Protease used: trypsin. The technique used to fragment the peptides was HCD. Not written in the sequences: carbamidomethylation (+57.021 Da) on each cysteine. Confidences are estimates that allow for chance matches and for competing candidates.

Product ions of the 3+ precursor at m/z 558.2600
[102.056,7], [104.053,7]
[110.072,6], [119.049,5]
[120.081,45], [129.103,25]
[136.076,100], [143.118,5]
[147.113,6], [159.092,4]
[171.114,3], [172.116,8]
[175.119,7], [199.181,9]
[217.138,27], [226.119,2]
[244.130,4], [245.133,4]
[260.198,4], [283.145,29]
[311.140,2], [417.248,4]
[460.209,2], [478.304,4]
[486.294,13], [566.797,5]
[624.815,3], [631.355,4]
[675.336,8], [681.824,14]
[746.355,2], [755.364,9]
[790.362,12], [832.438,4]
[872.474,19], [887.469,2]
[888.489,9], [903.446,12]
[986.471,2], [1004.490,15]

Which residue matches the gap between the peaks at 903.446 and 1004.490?
Gap 101.044: threonine (T), residue mass 101.048.

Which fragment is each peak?
y1 (175.12), y3 (417.25), y5 (675.34), y6 (790.36), y7 (903.45), y8 (1004.49), y9++ (566.80), y11++ (681.82), y12++ (755.36), b2 (311.14), y8-H2O (986.47), y12-H2O++ (746.36), a2 (283.15), int. DK (244.13), int. N[+0.9840]DKT (460.21), imm E (102.06), imm F (120.08), imm Y (136.08)

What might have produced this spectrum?
YFN[+0.9840]DKTIDEELER (probable, 90%)

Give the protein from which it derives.
Thioredoxin-related transmembrane protein 2 (TMX2, Q9Y320), residues 140 to 152.

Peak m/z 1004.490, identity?
Ion: y8. m/z: 1004.490. Corresponds to the last 8 residues (TIDEELER), charge 1+.

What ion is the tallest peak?
m/z 136.076: imm Y, the immonium ion of tyrosine.